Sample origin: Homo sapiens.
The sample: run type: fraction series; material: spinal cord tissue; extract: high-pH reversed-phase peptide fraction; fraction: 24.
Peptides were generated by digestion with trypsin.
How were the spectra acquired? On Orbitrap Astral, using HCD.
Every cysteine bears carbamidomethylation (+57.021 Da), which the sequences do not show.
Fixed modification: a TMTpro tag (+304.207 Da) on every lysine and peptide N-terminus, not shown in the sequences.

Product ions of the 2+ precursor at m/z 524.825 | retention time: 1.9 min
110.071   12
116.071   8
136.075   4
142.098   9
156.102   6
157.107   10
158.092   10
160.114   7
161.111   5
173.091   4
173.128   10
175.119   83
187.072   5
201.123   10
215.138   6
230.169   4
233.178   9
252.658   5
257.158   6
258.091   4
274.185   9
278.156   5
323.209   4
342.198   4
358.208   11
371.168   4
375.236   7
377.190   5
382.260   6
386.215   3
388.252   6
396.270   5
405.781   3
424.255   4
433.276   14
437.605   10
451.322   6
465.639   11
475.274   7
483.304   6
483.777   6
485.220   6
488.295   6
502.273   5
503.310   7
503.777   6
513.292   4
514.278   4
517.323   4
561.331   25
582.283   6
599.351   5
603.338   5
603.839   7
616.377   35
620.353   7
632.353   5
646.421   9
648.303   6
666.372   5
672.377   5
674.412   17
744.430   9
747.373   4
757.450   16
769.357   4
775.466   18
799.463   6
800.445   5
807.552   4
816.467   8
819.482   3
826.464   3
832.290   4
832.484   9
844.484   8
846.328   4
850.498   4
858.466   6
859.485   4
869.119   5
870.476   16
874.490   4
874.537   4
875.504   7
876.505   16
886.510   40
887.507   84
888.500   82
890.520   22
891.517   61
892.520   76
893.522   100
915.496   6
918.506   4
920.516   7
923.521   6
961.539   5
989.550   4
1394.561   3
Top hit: QAGITVR
Probability: 90%
Runners-up: none found
Modifications: only the fixed ones | Calculated mass: 1047.6361 Da | Matched intensity: 23% | Bond coverage: 5 of 6 | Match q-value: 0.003 | Protein's organism: Homo sapiens | Order not fixed by the main ion series: A2-G3
What each peak is: y1 +R (175.119), y2 +V (274.185), y3 +T (375.236), y6 +AGI (616.377), b1 +Q (433.276), b3 +AG (561.331), b4 +I (674.412), b5 +T (775.466), b6 +V (874.537), y1-H2O (157.107), y1-NH3 (158.092), y2-NH3 (257.158), y3-NH3 (358.208), y6-NH3 (599.351), b5-H2O (757.450), a4 (646.421)